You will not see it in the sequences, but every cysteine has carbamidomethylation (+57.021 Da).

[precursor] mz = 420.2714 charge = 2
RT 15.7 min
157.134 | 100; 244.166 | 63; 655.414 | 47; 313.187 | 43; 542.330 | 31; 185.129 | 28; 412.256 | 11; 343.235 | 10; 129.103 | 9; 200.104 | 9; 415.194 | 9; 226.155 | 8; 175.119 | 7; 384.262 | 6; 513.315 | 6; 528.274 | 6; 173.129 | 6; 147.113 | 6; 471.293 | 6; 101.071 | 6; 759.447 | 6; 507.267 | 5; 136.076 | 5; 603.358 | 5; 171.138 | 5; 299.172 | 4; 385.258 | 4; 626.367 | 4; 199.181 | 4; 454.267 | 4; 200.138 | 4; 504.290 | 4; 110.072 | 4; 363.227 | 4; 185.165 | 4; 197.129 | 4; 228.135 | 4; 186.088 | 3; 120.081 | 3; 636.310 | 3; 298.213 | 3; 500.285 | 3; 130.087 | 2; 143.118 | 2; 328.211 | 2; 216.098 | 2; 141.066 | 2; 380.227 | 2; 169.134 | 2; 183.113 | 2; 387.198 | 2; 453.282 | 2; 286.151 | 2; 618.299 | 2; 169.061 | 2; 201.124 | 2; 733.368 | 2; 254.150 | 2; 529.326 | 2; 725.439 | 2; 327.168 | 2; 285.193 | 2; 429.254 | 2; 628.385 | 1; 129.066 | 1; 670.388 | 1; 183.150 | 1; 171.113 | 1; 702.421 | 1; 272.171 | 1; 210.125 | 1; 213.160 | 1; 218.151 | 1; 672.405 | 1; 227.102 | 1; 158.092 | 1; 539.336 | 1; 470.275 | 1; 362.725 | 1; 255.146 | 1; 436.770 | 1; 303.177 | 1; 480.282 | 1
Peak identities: {"147.113": "y1 +K", "244.166": "y2 +P", "343.235": "y3 +V", "471.293": "y4 +Q", "542.330": "y5 +A", "655.414": "y6 +I", "328.211": "y6^2+", "185.129": "b2 +AI", "298.213": "b3 +I", "129.103": "y1-H2O", "130.087": "y1-NH3", "226.155": "y2-H2O", "453.282": "y4-H2O", "454.267": "y4-NH3", "480.282": "b5-NH3", "157.134": "a2", "169.134": "int VP-CO", "197.129": "int VP", "200.104": "int AQ", "200.138": "int QV-CO", "228.135": "int QV", "299.172": "int AQV", "313.187": "int IAQ", "412.256": "int IAQV", "101.071": "immonium Q"}
Peptide: AIIAQVPK (confident)
Mods: none; Chemical formula: C39H70N10O10; Precursor error: +0.7 ppm; Share of listed intensity explained: 72%; Bond coverage: 6 of 7; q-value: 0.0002; Precursor neutral mass: 838.528 Da; Order not fixed by the main ion series: A1-I2

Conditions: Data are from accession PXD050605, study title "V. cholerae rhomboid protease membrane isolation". The sample originates from Vibrio cholerae O1 biovar El Tor str. N16961. Experimental condition: strain: N16961; material: membrane fraction; fraction: gel band 10. Enzymatic digestion was performed using trypsin. Mass spectrometer used: Orbitrap Fusion Lumos.